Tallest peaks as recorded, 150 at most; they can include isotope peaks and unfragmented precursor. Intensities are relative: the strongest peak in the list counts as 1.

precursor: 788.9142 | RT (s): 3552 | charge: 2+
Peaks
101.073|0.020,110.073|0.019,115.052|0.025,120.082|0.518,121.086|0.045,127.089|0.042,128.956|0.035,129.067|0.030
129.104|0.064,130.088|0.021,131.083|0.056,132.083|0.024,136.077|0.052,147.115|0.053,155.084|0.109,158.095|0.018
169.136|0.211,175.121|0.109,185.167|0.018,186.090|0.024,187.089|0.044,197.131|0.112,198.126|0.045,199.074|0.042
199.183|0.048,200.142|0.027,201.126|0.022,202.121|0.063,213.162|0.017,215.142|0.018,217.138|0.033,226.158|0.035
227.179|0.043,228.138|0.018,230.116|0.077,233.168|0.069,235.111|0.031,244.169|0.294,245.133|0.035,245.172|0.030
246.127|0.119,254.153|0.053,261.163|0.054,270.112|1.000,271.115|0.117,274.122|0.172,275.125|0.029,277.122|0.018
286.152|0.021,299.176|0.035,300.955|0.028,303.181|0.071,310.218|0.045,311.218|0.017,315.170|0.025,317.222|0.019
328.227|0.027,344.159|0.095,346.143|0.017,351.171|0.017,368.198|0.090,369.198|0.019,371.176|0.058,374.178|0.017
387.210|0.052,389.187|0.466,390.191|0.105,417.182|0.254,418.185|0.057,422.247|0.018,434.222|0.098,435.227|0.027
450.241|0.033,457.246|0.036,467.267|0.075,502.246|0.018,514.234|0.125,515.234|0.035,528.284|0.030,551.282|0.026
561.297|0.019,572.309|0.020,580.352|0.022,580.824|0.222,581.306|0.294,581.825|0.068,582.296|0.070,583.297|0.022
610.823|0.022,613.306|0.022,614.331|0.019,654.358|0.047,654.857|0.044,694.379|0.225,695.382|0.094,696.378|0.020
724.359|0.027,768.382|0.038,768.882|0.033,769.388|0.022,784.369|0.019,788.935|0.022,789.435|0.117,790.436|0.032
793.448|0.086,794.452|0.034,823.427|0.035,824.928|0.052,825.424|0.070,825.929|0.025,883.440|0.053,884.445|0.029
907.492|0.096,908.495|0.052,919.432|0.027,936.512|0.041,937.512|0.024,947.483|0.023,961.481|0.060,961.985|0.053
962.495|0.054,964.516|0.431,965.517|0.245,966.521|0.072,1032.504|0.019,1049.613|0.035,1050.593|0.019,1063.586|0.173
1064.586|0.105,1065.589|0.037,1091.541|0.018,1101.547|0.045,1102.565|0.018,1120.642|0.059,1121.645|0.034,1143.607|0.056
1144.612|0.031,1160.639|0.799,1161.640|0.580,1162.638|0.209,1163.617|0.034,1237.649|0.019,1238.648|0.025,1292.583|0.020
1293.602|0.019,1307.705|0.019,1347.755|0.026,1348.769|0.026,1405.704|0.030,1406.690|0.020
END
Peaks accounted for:
y1 175.121
y2 303.181
y3 434.222
y5 694.379
y6 793.448
y7 907.492
y8 964.516
y9 1063.586
y10 1160.639
y10++ 580.824
y11 1307.705
y11++ 654.358
b2 155.084
b3 270.112
b4 417.182
b5 514.234
b6 613.306
b8 784.369
b9 883.440
y1-NH3 158.095
y2-NH3 286.152
y8-NH3 947.483
y10-NH3 1143.607
y10-NH3++ 572.309
y12-NH3 1405.704
a2 127.089
a4 389.187
internal PV-CO 169.136
internal VI-CO 185.167
internal PV 197.131
internal VI 213.162
internal FP-CO 217.138
internal IF-CO 233.168
internal FP 245.133
internal PVG 254.153
internal IF 261.163
internal PVGN 368.198
internal PVGNV 467.267
internal PVGNVI 580.352
Imm-Q 101.073
Imm-F 120.082
Imm-F isotope 121.086
b3 isotope 271.115
internal PVGN isotope 369.198
a4 isotope 390.191
b4 isotope 418.185
y3 isotope 435.227
b5 isotope 515.234
y11++ isotope 654.857
y5 isotope 695.382
y5 2nd isotope 696.378
y6 isotope 794.452
b9 isotope 884.445
y7 isotope 908.495
y8 isotope 965.517
y8 2nd isotope 966.521
y9 isotope 1064.586
y9 2nd isotope 1065.589
y10-NH3 isotope 1144.612
y10 isotope 1161.640
y10 2nd isotope 1162.638
Proposed sequence: (+26)-AGDFPVGNVIFMQR
Assignment confidence: 85%
Calculated monoisotopic mass: 1575.7868 Da
Mass error: +17.2 ppm
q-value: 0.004
Protein: VOC family protein (KII88_01870, A0AB35FXA3)
Position in protein: 35-48
Species: Leuconostoc gelidum
Stretches of unproven order: A1-G2, I10-F11

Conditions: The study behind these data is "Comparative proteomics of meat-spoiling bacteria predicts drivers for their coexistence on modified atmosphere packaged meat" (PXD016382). Recorded for this sample: material: bacterial cells; medium: meat simulation medium; time: exponential growth phase. Digestion was done with trypsin. Mass spectrometer Q Exactive HF-X, fragmentation HCD.